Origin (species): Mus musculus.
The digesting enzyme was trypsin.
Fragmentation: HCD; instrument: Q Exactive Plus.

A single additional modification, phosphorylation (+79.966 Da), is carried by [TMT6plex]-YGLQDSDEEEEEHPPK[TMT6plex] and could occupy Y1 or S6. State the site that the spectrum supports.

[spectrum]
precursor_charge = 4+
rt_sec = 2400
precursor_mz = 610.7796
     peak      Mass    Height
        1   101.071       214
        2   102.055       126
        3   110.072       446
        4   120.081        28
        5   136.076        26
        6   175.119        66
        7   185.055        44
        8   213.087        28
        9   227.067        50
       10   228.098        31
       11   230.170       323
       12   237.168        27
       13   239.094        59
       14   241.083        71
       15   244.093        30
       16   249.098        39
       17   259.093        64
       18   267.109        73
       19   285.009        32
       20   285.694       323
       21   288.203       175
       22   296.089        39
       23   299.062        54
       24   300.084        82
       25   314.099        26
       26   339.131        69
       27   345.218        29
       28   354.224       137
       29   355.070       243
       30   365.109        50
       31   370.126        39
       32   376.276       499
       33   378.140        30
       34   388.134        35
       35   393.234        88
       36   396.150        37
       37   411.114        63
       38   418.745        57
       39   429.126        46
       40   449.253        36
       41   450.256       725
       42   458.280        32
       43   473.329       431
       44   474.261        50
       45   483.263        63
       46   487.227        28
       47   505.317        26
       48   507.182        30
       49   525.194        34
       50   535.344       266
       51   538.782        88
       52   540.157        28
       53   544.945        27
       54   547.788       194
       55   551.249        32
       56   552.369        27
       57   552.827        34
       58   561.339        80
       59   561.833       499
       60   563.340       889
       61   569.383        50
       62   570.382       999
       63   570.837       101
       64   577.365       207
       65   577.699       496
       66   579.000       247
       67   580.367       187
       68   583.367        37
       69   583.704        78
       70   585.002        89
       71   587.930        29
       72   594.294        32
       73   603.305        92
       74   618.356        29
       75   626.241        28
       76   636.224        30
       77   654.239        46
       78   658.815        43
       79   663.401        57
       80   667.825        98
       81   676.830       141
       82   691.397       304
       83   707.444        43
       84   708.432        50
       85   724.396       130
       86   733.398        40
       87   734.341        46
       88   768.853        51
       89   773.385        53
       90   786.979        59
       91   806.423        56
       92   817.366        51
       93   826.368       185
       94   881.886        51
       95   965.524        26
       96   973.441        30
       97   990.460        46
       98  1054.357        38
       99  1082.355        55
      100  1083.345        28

For b2 at 450.256, b3 at 563.340 and b4 at 691.397, S6 gives a match and placement on Y1 gives none. Modification site S6, peptide [TMT6plex]-YGLQDS[Phospho]DEEEEEHPPK[TMT6plex].

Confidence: high, 99%
Explained peaks:
* 101.07 = imm Q
* 102.06 = imm E
* 110.07 = imm H
* 136.08 = imm Y
* 230.17 = intact tag
* 237.17 = y2++
* 241.08 = internal EE-H2O
* 244.09 = internal QD
* 249.10 = internal EH-H2O
* 259.09 = internal EE
* 267.11 = internal EH
* 285.69 = y3++
* 354.22 = y4++
* 370.13 = internal EEE-H2O
* 376.28 = y1
* 378.14 = internal EEH-H2O
* 388.13 = internal EEE
* 393.23 = b1
* 396.15 = internal EEH
* 418.75 = y5++
* 450.26 = b2
* 473.33 = y2
* 474.26 = y6-H2O++
* 483.26 = y6++
* 525.19 = internal EEEH
* 535.34 = a3
* 538.78 = y7-H2O++
* 547.79 = y7++
* 552.37 = y3-H2O
* 563.34 = b3
* 570.38 = y3
* 603.31 = y8-H2O++
* 663.40 = a4
* 667.83 = y9-H2O++
* 676.83 = y9++
* 691.40 = b4
* 707.44 = y4
* 734.34 = y10++
* 768.85 = y11-H3PO4++
* 806.42 = b5
* 826.37 = y12-H3PO4++
* 965.52 = y6